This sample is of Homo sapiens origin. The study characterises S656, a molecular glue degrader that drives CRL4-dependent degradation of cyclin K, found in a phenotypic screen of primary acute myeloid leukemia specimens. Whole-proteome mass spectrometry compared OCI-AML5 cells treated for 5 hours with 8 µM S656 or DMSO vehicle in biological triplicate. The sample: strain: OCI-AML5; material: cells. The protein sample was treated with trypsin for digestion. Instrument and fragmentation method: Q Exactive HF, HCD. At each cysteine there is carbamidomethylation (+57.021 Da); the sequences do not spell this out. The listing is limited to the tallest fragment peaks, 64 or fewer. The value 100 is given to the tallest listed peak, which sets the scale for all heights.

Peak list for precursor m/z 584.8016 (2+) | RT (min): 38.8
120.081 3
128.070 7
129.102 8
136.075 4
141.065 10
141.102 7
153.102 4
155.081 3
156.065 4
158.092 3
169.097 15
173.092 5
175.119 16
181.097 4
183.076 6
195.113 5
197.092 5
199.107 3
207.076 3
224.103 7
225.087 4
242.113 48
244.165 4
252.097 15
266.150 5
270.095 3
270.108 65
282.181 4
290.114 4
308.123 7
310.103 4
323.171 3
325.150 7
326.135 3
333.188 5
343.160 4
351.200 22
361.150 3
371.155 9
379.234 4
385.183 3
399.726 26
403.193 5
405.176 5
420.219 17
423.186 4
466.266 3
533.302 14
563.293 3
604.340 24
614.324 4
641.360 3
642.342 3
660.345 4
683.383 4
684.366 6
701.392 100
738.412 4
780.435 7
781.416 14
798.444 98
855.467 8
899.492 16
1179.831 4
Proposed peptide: (+26.02)-ENTPPALSGTR
ID confidence: 90%
Also possible: nothing close
Modifications: an acetaldehyde adduct on the N-terminus
Calculated mass: 1167.5884 Da
Backbone bonds with an ion: 9 of 10
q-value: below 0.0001
Protein: Ribonucleoside-diphosphate reductase subunit M2 (RRM2, P31350)
Position in protein: 31-41
Measured neutral mass: 1167.589 Da
Residues whose order the peaks leave open: G9-T10
Peaks accounted for: [(701.392, "y7"), (798.444, "y8"), (270.108, "b2"), (242.113, "a2"), (399.726, "y8^2+"), (604.340, "y6"), (351.200, "y7^2+"), (420.219, "y4"), (899.492, "y9"), (175.119, "y1"), (169.097, "PA internal"), (252.097, "b2-H2O"), (781.416, "y8-NH3"), (533.302, "y5"), (371.155, "b3"), (128.070, "a1"), (780.435, "y8-H2O"), (141.102, "PA-CO internal"), (684.366, "y7-NH3"), (195.113, "PP internal"), (266.150, "PPA internal"), (333.188, "y3"), (403.193, "y4-NH3"), (282.181, "PAL internal"), (343.160, "a3"), (181.097, "TP-H2O internal"), (379.234, "PPAL internal"), (683.383, "y7-H2O"), (156.065, "b1"), (158.092, "y1-NH3"), (199.107, "TP internal"), (466.266, "PPALS internal")]